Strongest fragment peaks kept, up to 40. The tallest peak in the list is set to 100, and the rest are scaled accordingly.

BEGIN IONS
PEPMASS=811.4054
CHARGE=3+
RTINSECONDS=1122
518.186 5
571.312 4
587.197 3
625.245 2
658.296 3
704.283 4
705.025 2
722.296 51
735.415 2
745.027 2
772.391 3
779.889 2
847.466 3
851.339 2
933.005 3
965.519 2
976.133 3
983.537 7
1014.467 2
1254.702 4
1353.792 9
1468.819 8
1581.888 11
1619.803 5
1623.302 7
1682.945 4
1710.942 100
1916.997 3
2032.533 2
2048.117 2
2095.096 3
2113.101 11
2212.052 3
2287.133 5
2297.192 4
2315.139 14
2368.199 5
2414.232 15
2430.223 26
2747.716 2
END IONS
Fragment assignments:
625.245: y(6)
722.296: y(7)
851.339: y(8)
571.312: b(11)^2+
1254.702: b(12)
1353.792: b(13)
1468.819: b(14)
1581.888: b(15)
1710.942: b(16)
933.005: b(18)^2+
983.537: b(19)^2+
2113.101: b(20)
2315.139: b(22)
658.296: y(7)-CH4SO
704.283: y(7)-H2O
2297.192: y(22)-CH4SO
847.466: b(16)-NH3^2+
2095.096: b(20)-H2O
1682.945: a(16)
2287.133: a(22)
518.186: internal-PGTM[Oxidation]D
ID: AAGNKYVPRAILVDLEPGTM[Oxidation]DSV
Match probability: 99%
PTMs: oxidation on M20; Theoretical neutral mass: 2431.2417 Da; Precursor error: -19.4 ppm; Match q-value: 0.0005; Organism: Rattus norvegicus; Observed mass: 2431.194 Da; Residues the ladder does not order: A1-I11, D21-S22

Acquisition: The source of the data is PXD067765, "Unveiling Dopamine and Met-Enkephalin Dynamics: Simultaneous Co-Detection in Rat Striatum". The sample material stems from Rattus norvegicus. Experimental condition: material: striatal slice releasate; extract: C18 microbead capture. Undigested sample; no protease applied. Acquisition instrument: timsTOF Pro 2.